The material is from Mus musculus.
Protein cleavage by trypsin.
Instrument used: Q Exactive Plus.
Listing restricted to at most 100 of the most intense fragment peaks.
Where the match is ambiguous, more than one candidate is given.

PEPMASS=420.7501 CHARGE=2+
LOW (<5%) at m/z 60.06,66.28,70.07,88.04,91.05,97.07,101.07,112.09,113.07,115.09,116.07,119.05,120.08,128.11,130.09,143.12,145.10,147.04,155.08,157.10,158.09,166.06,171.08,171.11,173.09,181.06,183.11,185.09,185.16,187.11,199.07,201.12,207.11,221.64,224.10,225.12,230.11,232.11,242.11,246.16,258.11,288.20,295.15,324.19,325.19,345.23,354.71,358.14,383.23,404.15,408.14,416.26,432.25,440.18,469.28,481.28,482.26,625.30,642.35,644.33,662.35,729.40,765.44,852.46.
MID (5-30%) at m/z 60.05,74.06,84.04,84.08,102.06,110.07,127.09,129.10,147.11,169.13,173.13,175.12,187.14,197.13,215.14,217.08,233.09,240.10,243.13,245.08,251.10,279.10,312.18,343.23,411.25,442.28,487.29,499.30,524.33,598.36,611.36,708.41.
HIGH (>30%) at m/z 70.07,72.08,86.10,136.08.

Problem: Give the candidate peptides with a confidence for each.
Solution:
- ELVGPVAR (confident, 99%)

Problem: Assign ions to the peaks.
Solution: 70.07 is Imm-P | 72.08 is Imm-V | 84.04 is Imm-E-H2O | 86.10 is Imm-L/I | 102.06 is a1+ | 112.09 is Imm-R-NH3 | 158.09 is y1-NH3+ | 175.12 is y1+ | 215.14 is a2+ | 221.64 is y4++ | 225.12 is b2-H2O+ | 243.13 is b2+ | 246.16 is y2+ | 324.19 is b3-H2O+ | 345.23 is y3+ | 442.28 is y4+ | 499.30 is y5+ | 598.36 is y6+

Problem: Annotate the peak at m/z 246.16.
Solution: The peak at m/z 246.16 is assigned to y2+, which represents the last 2 residues (AR), charge 1+.

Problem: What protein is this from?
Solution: Very long-chain specific acyl-CoA dehydrogenase, mitochondrial (Acadvl, P50544), residues 105 to 112.

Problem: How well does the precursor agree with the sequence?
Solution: Compared with the calculated m/z (420.7505), the error amounts to -1.0 ppm.